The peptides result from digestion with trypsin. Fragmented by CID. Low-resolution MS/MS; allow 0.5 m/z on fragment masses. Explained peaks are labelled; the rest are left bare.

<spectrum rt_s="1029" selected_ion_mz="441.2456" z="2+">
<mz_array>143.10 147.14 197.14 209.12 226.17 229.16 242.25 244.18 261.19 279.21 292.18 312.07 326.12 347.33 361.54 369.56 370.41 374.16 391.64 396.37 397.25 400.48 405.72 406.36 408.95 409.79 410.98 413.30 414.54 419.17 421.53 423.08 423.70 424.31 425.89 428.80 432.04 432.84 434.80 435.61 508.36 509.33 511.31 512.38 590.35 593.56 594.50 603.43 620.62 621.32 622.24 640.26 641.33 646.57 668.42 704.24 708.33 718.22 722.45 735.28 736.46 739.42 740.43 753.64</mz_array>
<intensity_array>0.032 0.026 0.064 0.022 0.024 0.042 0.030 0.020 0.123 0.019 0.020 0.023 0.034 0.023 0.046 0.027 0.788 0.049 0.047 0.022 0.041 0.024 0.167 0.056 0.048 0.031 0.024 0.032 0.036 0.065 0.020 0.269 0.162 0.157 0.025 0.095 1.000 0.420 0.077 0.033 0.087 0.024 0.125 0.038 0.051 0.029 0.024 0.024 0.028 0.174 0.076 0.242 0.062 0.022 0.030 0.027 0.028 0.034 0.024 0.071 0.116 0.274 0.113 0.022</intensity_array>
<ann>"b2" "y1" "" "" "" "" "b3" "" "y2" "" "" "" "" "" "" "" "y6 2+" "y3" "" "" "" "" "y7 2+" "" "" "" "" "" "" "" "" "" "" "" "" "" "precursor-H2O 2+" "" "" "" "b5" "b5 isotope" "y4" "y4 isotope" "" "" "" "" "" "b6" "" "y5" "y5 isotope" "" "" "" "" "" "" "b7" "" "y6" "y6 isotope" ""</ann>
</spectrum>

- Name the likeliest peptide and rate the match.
    AAVEHLNK (prob. 99%)

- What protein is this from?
  Oligopeptide transport system substrate-binding protein (SAMN02745229_00303, A0A1M5QH46, Butyrivibrio fibrisolvens), residues 621 to 628.

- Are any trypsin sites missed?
  Missed cleavages: none.